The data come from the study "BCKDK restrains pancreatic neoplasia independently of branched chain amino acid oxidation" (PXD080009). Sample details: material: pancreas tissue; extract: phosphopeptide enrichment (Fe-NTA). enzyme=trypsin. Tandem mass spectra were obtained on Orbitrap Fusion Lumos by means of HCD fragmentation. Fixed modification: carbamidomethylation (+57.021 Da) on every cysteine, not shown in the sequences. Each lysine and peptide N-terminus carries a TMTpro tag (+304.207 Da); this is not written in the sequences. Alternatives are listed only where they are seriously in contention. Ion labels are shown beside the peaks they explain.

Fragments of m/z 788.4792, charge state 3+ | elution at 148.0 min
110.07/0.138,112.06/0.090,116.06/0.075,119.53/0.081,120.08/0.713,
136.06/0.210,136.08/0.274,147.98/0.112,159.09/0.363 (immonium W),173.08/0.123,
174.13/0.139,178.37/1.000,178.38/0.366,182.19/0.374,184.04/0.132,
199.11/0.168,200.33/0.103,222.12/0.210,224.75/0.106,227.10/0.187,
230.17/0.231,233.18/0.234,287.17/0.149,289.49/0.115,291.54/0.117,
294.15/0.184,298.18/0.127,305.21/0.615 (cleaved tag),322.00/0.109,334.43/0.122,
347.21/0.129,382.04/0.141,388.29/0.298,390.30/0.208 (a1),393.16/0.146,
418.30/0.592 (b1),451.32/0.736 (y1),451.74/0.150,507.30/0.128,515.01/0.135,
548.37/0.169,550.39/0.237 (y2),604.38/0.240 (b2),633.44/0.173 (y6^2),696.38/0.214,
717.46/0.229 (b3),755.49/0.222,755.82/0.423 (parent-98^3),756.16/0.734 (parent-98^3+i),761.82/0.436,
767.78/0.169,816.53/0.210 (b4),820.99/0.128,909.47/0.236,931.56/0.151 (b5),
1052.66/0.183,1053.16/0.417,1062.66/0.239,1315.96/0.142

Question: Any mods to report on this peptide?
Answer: Yes (phosphorylation on S6).

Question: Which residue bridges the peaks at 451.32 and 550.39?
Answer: For a gap of 99.07, the match is valine (V), with residue mass 99.07.

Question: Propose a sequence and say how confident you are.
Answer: IWLVDS[Phospho]KGLIVK
Chance of being right: 0.99

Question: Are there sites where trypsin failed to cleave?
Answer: It contains 1, located after K7.